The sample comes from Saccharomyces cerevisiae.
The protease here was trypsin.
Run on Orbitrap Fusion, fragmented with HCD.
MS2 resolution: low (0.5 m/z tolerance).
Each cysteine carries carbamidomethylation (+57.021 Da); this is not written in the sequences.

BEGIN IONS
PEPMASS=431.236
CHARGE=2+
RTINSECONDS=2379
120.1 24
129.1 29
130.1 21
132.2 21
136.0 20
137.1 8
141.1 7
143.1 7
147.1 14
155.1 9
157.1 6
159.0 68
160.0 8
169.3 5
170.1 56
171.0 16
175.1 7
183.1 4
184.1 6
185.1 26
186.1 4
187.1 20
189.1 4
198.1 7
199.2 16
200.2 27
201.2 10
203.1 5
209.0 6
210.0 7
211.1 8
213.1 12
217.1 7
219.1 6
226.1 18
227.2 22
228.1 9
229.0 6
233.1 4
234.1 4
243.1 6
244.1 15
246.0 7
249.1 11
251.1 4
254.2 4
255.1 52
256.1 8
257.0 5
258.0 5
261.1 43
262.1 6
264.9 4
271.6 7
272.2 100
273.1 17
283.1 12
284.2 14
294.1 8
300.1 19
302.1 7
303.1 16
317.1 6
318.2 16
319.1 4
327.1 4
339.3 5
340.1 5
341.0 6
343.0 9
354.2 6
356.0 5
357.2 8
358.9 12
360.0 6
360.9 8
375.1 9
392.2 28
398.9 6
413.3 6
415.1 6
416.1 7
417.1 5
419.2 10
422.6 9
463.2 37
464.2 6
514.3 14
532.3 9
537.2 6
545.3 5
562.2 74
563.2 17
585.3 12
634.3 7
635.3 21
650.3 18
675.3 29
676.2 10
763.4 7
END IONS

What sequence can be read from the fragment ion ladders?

With m/z 431.236 and charge 2+, the precursor has a neutral mass of 860.457 Da.

y ladder from the C-terminus, baseline water + proton = 19.018:
y1 147.1: +128.1 = K/Q
y2 261.1: +114.0 = N
y3 392.2: +131.1 = M
y4 463.2: +71.0 = A
y5 562.2: +99.0 = V
y6 675.3: +113.1 = L/I
Last y ion to MH+: 186.2 = W

The matching sequence is WIVAMNK, which has a calculated mass of 860.458 Da. The mass differences alone cannot distinguish L from I or K from Q.

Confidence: secure, 99%
Matched peaks: 129.1 is y1-H2O | 147.1 is y1 | 243.1 is y2-H2O | 244.1 is y2-NH3 | 261.1 is y2 | 272.2 is a2 | 300.1 is b2 | 375.1 is y3-NH3 | 392.2 is y3 | 463.2 is y4 | 464.2 is y4 iso1 | 562.2 is y5 | 563.2 is y5 iso1 | 675.3 is y6 | 676.2 is y6 iso1